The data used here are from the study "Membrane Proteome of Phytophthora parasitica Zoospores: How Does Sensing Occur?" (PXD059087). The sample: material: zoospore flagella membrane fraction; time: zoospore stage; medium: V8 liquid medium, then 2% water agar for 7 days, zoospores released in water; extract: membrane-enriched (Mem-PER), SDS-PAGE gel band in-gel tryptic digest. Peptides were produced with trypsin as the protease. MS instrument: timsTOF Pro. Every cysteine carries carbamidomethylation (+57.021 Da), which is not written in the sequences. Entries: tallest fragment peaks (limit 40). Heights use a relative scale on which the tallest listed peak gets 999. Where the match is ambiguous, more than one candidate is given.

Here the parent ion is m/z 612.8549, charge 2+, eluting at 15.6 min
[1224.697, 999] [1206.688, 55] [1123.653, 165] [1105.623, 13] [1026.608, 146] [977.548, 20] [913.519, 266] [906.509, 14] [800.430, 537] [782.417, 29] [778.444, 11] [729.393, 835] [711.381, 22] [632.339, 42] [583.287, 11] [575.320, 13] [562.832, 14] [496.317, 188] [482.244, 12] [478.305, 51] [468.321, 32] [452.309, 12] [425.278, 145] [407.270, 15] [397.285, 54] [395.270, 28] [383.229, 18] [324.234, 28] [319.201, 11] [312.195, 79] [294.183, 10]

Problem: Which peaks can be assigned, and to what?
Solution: 319.201 = y_3 +ATK, 575.320 = y_6 +QGA, 632.339 = y_7 +G, 729.393 = y_8 +P, 800.430 = y_9 +A, 913.519 = y_10 +L, 1026.608 = y_11 +L, 1123.653 = y_12 +P, 312.195 = b_3 +TPL, 425.278 = b_4 +L, 496.317 = b_5 +A, 778.444 = b_8 +PGQ, 906.509 = b_10 +GA, 977.548 = b_11 +A, 711.381 = y_8-H2O, 782.417 = y_9-H2O, 294.183 = b_3-H2O, 407.270 = b_4-H2O, 478.305 = b_5-H2O, 397.285 = a_4, 468.321 = a_5, 1224.697 = p, 395.270 = internal-PLLA

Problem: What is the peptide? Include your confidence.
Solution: TPLLAPGQGAATK - near certain, 99%

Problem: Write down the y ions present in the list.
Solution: y3, y6, y7, y8, y9, y10, y11 and y12.

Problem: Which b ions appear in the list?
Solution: b3, b4, b5, b8, b10 and b11.

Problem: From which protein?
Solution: Beta-D-xylosidase 3 (AM587_10012112, A0A0W8C9D2), residues 697 to 709; it is shared, with other genes numbering 1.

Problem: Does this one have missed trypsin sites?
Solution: No, none.